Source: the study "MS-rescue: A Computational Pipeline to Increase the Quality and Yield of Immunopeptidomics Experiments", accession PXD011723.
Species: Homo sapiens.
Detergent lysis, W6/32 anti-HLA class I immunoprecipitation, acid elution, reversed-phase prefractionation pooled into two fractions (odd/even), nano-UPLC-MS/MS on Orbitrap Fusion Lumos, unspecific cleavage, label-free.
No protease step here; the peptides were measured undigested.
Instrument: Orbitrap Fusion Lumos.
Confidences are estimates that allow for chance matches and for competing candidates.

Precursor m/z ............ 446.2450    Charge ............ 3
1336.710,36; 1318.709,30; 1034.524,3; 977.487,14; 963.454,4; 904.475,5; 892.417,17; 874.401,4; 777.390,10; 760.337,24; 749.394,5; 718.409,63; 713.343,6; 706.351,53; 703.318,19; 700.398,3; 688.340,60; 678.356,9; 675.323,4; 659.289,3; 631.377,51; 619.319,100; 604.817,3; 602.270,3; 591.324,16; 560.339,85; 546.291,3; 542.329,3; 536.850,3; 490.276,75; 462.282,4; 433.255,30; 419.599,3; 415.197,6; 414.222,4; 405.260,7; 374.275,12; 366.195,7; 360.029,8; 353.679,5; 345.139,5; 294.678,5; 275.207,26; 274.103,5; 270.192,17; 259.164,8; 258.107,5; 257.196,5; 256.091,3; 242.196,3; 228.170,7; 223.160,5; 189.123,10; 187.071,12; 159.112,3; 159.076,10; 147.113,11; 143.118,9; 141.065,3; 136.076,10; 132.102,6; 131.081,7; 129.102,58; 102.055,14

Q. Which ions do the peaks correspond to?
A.
619.32 b5
560.34 y5
490.28 b4
718.41 y7
688.34 b6-H2O
129.10 y1-H2O
706.35 b6
631.38 y6
433.26 b3
275.21 y2
892.42 b8
270.19 b2
591.32 a5
102.06 imm(E)
187.07 int(GE)
374.28 y3
147.11 y1
159.08 int(SA)
777.39 b7
136.08 imm(Y)
678.36 a6
131.08 int(SA-CO)
228.17 int(VK)
405.26 a3
749.39 a7
257.20 y2-H2O
223.16 y4++
274.10 int(GES)
345.14 int(GESA)
353.68 b6++
258.11 int(ADA)
904.48 y9
462.28 a4
963.45 b9
874.40 b8-H2O
542.33 y5-H2O
256.09 int(GES-H2O)
242.20 a2
141.07 int(SA-H2O)
700.40 y7-H2O

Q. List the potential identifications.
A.
#1 RIYGESADAVKK (prob. 99%)

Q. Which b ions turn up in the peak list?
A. b2, b3, b4, b5, b6, b7, b8 and b9.